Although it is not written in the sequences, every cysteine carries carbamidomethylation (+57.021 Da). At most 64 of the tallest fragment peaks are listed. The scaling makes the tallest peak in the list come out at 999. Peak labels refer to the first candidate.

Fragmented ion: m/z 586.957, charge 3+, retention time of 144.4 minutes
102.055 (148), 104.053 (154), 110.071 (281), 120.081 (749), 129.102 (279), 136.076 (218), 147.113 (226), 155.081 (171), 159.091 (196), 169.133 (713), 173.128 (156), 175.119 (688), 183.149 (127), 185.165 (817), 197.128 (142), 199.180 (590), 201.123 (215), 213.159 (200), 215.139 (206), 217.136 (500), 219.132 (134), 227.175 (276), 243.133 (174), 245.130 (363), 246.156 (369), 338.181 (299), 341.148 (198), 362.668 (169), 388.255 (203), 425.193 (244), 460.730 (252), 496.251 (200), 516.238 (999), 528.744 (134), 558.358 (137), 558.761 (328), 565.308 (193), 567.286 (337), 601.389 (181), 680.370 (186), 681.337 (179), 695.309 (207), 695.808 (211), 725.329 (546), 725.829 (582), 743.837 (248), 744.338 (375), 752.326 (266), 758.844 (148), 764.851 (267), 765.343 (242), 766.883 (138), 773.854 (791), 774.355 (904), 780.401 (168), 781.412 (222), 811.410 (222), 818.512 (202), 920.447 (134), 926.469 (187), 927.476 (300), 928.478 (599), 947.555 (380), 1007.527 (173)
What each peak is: 175.119: y1 +R | 246.156: y2 +A | 496.251: y4 +YS | 567.286: y5 +A | 680.370: y6 +L | 811.410: y7 +M | 1007.527: y9 +PV | 725.329: y13^2 | 773.854: y14^2 +P | 516.238: y14^3 | 213.159: b2 +LV | 752.326: b7 | 764.851: y14-H2O^2 | 765.343: y14-NH3^2 | 185.165: a2 | 104.053: imm M | 120.081: imm F | 136.076: imm Y | 725.829: y13^2 iso1 | 774.355: y14^2 iso1
Likeliest peptide: LVPGFEAPVMLAYSAR, carrying a calcium ion in place of two protons (+37.947 Da) at an undetermined site
Conf.: 90%
Close rivals: -

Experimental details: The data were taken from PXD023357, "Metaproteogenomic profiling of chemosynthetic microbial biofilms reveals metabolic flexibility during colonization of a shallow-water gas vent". Recorded for this sample: organism: microbial mat metagenome (Epsilon- and Gammaproteobacteria); material: filamentous microbial biofilm; setting: shallow-water marine gas vent, about 3 m depth; extract: total protein, Laemmli buffer and urea, in-gel trypsin digest; method: label-free nanoLC-MS/MS, C18, Q Exactive HF, data-dependent acquisition. Protease: trypsin.